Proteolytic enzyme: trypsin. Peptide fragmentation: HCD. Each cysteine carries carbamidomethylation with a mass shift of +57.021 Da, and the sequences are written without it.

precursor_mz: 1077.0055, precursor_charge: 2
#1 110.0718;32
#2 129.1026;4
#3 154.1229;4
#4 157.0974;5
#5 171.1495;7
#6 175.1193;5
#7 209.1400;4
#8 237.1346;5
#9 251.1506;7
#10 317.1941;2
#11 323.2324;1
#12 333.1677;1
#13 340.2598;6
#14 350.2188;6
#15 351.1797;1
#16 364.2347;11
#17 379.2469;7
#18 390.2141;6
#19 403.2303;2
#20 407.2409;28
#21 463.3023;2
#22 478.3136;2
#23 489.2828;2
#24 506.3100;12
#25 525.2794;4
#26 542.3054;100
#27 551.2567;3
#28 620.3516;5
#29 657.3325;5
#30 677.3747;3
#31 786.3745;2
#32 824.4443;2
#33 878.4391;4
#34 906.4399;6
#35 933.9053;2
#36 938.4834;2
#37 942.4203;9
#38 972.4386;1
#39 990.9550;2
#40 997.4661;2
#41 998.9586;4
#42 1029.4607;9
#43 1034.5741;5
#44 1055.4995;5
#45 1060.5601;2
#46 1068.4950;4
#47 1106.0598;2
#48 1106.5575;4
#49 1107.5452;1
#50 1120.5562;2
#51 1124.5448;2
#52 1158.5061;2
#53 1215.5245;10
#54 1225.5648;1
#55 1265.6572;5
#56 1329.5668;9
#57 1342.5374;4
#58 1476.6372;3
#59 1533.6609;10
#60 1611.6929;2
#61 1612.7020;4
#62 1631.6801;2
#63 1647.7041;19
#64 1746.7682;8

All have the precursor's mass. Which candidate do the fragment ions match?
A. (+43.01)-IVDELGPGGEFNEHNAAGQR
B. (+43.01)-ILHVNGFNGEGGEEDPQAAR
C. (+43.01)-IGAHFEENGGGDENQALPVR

Option B.

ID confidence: 85%
Peaks accounted for:
175.1193 y1
317.1941 y3
542.3054 y5
657.3325 y6
786.3745 y7
972.4386 y9
1029.4607 y10
1158.5061 y11
1215.5245 y12
1329.5668 y13
1476.6372 y14
1533.6609 y15
1647.7041 y16
1746.7682 y17
942.4203 y18++
998.9586 y19++
157.0974 b1
407.2409 b3
506.3100 b4
620.3516 b5
677.3747 b6
824.4443 b7
938.4834 b8
1124.5448 b10
1611.6929 b15
525.2794 y5-NH3
933.9053 y18-NH3++
129.1026 a1
379.2469 a3
478.3136 a4
1068.4950 prec-NH3++
209.1400 internal-HV-CO
237.1346 internal-HV
251.1506 internal-LH
350.2188 internal-LHV
351.1797 internal-HVN
110.0718 immonium H